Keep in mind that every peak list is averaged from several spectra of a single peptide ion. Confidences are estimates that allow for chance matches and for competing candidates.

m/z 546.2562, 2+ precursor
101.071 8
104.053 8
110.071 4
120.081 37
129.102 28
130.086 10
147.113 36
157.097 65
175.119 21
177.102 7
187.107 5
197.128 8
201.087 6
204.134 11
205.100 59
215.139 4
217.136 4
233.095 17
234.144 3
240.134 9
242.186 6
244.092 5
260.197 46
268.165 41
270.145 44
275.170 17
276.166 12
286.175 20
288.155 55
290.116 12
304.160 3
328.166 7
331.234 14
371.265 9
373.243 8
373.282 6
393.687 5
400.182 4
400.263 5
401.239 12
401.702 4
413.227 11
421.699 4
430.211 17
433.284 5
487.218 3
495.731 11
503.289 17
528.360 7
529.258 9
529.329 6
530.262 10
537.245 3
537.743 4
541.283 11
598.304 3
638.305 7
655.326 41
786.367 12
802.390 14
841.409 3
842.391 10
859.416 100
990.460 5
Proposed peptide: TMGFNQHTR
Reliability: confident, 99%
Modified residues: none
Formula: C45H70N16O14S
Bonds covered: 8 of 8
Order not fixed by the main ion series: none
Marked peaks: Imm-Q 101.07, Imm-M 104.05, Imm-H 110.07, Imm-F 120.08, y1 175.12, a2 205.10, b2 233.10, y2 276.17, b3 290.12, y5^2 328.17, y6^2 401.70, y3 413.23, y7-NH3^2 421.70, y7^2 430.21, y8-NH3^2 487.22, y8^2 495.73, prec-H2O^2 537.25, prec-NH3^2 537.74, y4 541.28, y5-NH3 638.31, y5 655.33, y6 802.39, y7-H2O 841.41, y7-NH3 842.39, y7 859.42, y8 990.46

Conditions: This one is from Escherichia coli. Fragmentation was done with HCD.